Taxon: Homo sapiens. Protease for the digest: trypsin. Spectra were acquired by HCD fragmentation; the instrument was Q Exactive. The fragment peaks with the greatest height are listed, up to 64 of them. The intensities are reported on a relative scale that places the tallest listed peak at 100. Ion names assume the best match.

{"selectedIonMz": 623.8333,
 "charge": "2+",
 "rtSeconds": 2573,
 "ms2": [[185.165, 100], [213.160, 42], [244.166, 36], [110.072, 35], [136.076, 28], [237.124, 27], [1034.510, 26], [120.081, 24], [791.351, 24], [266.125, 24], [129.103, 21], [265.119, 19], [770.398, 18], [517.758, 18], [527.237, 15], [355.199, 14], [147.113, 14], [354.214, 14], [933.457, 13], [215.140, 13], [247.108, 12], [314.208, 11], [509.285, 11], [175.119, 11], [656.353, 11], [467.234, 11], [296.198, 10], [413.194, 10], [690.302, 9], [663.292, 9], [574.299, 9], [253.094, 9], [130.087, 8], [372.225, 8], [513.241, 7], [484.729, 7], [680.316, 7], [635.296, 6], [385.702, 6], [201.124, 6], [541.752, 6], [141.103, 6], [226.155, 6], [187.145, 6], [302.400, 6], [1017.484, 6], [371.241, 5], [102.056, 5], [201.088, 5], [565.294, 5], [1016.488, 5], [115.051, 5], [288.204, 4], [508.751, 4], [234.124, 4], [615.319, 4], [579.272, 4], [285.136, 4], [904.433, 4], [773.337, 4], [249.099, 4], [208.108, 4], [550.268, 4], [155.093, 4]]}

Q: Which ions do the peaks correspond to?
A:
  110.072 imm H
  120.081 imm F
  129.103 y1-H2O
  130.087 y1-NH3
  136.076 imm Y
  147.113 y1
  185.165 a2
  187.145 int(LT-CO)
  213.160 b2
  215.140 int(LT)
  226.155 y2-H2O
  237.124 int(TY-CO)
  244.166 y2
  247.108 int(TY-H2O)
  265.119 int(TY)
  266.125 int(HQ)
  285.136 int(FH)
  296.198 b3-H2O
  314.208 b3
  354.214 y3-H2O
  355.199 y3-NH3
  372.225 y3
  385.702 y6^2
  413.194 int(FHQ)
  467.234 y7^2
  508.751 y8-H2O^2
  509.285 y4
  517.758 y8^2
  527.237 int(NFHQ)
  565.294 y9-H2O^2
  574.299 y9^2
  615.319 precursor-NH3^2
  656.353 y5
  770.398 y6
  933.457 y7
  1017.484 y8-NH3
  1034.510 y8

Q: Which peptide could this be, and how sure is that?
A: VLTYNFHQPK
Reliability: secure, 99%
Competing matches: none

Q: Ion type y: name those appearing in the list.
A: y1, y2, y3, y4, y5, y6, y7, y8 and y9.

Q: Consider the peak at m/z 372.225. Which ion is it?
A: The peak at m/z 372.225 is assigned to y3, which represents the last 3 residues (QPK), charge 1+.

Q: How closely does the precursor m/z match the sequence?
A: m/z (calc) = 623.8326; error = +1.2 ppm.